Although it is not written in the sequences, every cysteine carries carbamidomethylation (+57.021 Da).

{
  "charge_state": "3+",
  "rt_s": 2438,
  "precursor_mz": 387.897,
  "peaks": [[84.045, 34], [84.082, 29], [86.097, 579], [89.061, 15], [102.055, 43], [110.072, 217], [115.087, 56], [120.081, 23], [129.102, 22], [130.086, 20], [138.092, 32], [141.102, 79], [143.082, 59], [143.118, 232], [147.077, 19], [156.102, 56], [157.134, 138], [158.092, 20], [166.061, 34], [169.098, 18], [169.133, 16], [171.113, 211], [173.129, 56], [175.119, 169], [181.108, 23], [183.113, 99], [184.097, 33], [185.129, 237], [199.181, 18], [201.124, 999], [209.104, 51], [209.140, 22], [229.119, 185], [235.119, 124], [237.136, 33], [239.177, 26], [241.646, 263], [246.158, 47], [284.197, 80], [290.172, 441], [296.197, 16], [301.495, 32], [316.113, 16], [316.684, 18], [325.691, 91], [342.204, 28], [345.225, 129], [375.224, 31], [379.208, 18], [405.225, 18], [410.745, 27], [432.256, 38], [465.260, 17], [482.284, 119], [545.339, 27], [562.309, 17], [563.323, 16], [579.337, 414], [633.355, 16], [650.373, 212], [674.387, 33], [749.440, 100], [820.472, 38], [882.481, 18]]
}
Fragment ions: 175.119: y1+, 246.158: y2+, 345.225: y3+, 482.284: y4+, 241.646: y4++, 579.337: y5+, 290.172: y5++, 650.373: y6+, 325.691: y6++, 749.440: y7+, 375.224: y7++, 820.472: y8+, 410.745: y8++, 229.119: b2+, 342.204: b3+, 158.092: y1-NH3+, 465.260: y4-NH3+, 562.309: y5-NH3+, 201.124: a2+, 141.102: internal-AP-CO, 143.118: internal-AV-CO, 157.134: internal-LA-CO, 169.098: internal-AP, 171.113: internal-AV, 185.129: internal-LA, 209.140: internal-HV-CO, 235.119: internal-PH, 237.136: internal-HV, 284.197: internal-LAV, 405.225: internal-VAPH, 86.097: L/I immonium, 110.072: H immonium
Top candidate: DLLAVAPHVAR [0.99]
Modified residues: none | Elemental formula: C52H88N16O14 | Monoisotopic mass: 1160.6666 Da | Bond coverage: 9 of 10 | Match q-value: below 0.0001 | Measured neutral mass: 1160.669 Da

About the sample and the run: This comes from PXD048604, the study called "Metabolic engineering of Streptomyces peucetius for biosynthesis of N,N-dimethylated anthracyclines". Sample organism: Streptomyces peucetius subsp. caesius. Proteolysis: trypsin. Peptides were fragmented with HCD and the spectra were recorded on Q Exactive HF.